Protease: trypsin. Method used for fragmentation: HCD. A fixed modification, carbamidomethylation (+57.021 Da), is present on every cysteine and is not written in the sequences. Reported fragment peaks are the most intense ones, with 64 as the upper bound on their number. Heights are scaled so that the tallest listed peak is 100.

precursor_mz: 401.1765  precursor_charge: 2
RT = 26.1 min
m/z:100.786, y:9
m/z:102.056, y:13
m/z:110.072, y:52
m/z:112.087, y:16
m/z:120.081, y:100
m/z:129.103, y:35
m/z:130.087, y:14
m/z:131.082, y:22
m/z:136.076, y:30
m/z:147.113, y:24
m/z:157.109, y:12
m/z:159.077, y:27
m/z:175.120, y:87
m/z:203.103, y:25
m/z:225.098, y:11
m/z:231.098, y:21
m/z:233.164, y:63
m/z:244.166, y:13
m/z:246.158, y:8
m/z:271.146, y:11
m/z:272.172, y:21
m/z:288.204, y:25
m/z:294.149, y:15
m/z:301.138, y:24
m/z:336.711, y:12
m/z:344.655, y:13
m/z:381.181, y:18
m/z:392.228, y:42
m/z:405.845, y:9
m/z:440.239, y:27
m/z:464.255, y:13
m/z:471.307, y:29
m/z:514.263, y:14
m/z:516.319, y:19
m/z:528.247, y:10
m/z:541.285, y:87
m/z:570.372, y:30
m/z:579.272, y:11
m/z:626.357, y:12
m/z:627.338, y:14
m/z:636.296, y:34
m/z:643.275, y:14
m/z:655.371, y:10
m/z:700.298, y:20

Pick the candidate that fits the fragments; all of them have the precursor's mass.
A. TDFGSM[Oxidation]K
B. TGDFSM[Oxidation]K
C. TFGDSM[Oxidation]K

Final answer: B, TGDFSM[Oxidation]K. Count of matched b and y ions: 4 for A, 7 for B and 4 for C.

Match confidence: 0.99
Fragment matches: F immonium 120.081, y1-H2O 129.103, y1-NH3 130.087, a2 131.082, y1 147.113, b2 159.077, y2 294.149, y3 381.181, y4 528.247, y6-CH4SO 636.296, y5 643.275, y6 700.298